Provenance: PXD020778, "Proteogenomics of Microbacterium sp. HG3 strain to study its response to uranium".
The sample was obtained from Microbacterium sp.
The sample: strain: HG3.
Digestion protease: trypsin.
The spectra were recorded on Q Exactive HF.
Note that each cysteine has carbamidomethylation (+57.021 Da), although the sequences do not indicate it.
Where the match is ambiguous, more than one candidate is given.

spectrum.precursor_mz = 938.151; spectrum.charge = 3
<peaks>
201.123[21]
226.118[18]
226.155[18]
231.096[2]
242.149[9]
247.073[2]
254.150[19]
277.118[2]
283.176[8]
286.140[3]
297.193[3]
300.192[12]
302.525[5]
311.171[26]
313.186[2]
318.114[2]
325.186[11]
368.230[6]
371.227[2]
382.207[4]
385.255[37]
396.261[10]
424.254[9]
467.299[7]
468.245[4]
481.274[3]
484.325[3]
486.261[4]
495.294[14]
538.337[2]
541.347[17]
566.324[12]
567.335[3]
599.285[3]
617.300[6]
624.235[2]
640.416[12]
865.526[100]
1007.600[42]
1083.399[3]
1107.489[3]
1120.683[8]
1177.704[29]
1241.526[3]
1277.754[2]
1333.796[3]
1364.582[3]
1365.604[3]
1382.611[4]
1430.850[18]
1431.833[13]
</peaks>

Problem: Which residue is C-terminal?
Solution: Arginine (R)

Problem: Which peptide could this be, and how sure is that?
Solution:
- SLVADMFETMDAAPGVGLAAPQVGVPLR [0.99]

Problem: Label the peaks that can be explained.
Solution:
865.526,y8+
1007.600,y10+
385.255,y3+
1177.704,y12+
311.171,internal-PGVG
201.123,b2+
254.150,internal-PGV
1430.850,y15+
226.118,internal-PQ
541.347,y5+
495.294,internal-PGVGLA
300.192,b3+
640.416,y6+
325.186,internal-PQV
424.254,internal-PGVGL
242.149,internal-GLA
1120.683,y11+
467.299,y4-NH3+
368.230,y3-NH3+
617.300,b6+
1382.611,b13+
486.261,b5+
468.245,b5-H2O+
382.207,internal-PQVG
484.325,y4+
1333.796,y14+
599.285,b6-H2O+
286.140,internal-VAD
481.274,internal-PQVGV
1107.489,b10-H2O+
1364.582,b13-H2O+
371.227,b4+
277.118,internal-FE
313.186,internal-GLAA
318.114,internal-ADM
247.073,internal-DM
231.096,internal-ET

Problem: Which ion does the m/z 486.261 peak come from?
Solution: m/z 486.261 is labelled b5+, which refers to the first 5 residues (SLVAD), charge 1+.

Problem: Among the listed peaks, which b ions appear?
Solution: b2, b3, b4, b5, b6 and b13.